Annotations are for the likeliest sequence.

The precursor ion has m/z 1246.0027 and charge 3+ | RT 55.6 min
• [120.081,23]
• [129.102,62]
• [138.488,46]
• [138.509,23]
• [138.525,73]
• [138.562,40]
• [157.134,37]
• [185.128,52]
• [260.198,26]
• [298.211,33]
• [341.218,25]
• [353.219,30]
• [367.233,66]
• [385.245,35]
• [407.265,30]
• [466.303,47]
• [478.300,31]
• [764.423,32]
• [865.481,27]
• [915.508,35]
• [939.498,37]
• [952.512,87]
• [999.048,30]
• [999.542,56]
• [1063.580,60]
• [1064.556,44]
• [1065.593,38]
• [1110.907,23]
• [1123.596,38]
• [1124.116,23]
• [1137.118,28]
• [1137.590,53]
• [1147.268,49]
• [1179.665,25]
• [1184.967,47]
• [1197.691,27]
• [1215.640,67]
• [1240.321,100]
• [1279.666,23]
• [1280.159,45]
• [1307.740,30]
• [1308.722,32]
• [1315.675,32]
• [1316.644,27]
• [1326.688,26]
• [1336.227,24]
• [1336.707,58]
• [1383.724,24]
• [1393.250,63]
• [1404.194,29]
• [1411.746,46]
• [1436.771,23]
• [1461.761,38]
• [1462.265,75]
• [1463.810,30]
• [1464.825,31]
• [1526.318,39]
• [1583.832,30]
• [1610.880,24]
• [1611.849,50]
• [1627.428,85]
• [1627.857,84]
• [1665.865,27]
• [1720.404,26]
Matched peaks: 260.198: y2 +LK, 407.265: y3 +F, 478.300: y4 +A, 764.423: y8, 865.481: y9 +T, 952.512: y10 +S, 1065.593: y11 +I, 1307.740: y13 +EL, 1463.810: y15 +GV, 1610.880: y16 +F, 1123.596: y22(2+), 1461.761: y28(2+), 185.128: b2 +AL, 298.211: b3 +I, 385.245: b4 +S, 915.508: b9, 999.048: b19(2+), 1063.580: b20(2+) +E, 1279.666: b24(2+), 1336.227: b25(2+) +L, 129.102: y1-H2O, 367.233: b4-H2O, 466.303: b5-H2O, 1326.688: b13-NH3, 1383.724: b26-H2O(2+), 157.134: a2, 1240.321: p-NH3(3+), 120.081: imm(F), 999.542: b19(2+) iso1, 1280.159: b24(2+) iso1, 1462.265: y28(2+) iso1, 1464.825: y15 iso1
Putative IDs:
1. ALISVSDKTGLEEFAKGLHEFGVELISTGGTAAFLK - very strong
Mods: none
Calculated monoisotopic mass: 3734.9771 Da
Matched intensity: 50%
Bonds covered: 18 of 35
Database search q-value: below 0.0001
Source protein: Bifunctional purine biosynthesis protein PurH (purH, B2URE6)
Measured neutral mass: 3734.986 Da
Order taken from the database: A1-L2, V5-K8, G10-F14, A15-H19, G22-V23, G29-A32, L35-K36

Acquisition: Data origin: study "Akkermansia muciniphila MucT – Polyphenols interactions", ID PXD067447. Origin (species): Akkermansia muciniphila ATCC BAA-835. Sample details: strain: MucT (ATCC BAA-835); material: cells; medium: basal medium; treatment: vehicle control; time: 21 h. Protease used: trypsin. Setup: Orbitrap Exploris 480, HCD.